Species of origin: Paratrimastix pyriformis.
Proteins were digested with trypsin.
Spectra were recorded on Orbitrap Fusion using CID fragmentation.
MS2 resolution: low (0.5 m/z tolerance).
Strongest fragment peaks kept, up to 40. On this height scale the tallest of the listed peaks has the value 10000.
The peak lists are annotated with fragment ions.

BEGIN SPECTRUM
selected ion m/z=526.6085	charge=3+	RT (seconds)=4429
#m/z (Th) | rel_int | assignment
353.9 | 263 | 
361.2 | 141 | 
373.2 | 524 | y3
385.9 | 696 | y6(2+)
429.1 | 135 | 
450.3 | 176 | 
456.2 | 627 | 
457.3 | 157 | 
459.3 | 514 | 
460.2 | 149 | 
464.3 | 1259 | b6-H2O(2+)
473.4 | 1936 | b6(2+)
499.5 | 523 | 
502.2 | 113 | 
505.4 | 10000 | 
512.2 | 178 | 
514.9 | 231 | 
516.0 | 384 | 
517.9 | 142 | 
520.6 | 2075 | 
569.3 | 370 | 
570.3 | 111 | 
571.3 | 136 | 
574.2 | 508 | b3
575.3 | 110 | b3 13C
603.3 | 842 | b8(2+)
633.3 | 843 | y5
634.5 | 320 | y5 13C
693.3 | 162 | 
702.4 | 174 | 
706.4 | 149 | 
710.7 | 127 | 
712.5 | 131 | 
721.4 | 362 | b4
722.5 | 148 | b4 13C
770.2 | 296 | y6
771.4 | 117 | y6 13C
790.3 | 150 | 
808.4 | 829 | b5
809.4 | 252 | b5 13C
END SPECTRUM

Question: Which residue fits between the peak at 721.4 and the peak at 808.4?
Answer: The peaks are 87.0 apart, matching serine (S) with residue mass 87.0.

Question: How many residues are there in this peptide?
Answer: Residue count: 11.

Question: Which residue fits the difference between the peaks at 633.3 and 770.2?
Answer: The gap amounts to 136.9; the matching residue is histidine (H) at residue mass 137.1.

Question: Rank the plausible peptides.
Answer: [TMT6plex]-MVNFSHIM[Oxidation]PTR [99%]

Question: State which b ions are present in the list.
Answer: b3, b4, b5, b6 and b8.

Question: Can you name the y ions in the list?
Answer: y3, y5 and y6.

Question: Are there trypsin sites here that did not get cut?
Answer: None were missed.

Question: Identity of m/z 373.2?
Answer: m/z 373.2 is assigned as y3, that is, the last 3 residues (PTR), charge 1+.